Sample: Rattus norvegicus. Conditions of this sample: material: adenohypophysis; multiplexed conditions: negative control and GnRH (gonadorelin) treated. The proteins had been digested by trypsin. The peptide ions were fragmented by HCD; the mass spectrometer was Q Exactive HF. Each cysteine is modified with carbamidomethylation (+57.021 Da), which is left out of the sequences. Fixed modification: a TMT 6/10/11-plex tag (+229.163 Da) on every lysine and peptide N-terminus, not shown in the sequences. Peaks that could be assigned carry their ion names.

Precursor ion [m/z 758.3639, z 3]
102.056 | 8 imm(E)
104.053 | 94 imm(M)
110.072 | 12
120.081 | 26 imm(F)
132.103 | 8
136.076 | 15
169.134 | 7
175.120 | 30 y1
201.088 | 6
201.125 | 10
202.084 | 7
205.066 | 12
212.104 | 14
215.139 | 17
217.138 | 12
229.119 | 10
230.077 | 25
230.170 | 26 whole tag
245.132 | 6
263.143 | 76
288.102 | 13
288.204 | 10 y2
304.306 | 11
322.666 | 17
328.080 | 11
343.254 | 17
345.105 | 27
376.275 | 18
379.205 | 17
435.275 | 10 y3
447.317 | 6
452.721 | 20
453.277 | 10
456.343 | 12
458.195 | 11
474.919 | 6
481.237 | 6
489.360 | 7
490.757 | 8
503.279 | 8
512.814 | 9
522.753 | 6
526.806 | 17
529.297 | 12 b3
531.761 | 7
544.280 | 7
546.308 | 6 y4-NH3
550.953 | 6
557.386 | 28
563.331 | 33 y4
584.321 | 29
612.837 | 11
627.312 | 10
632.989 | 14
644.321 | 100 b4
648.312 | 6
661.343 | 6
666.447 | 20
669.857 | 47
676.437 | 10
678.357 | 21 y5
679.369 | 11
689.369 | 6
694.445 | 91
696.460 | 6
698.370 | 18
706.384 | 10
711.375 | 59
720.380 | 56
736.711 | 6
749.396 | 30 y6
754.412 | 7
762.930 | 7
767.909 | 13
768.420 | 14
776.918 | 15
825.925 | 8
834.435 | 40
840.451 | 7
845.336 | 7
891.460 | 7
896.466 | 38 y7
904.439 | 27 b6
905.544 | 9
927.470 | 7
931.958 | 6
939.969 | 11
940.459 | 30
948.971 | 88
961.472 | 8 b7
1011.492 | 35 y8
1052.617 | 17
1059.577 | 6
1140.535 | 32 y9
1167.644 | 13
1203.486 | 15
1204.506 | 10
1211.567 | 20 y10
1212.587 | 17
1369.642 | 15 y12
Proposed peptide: GQNDLM[+15.9949]GTAEDFADQFLR
Est. probability: 99%
PTMs: oxidation on M6; Formula: C94[13C]4H150N25[15N]O34S; Calculated monoisotopic mass: 2272.0633 Da; Precursor error: +2.9 ppm; Share of listed intensity explained: 31%; Measured neutral mass: 2272.070 Da; Order taken from the database: G1-N3, L5-M6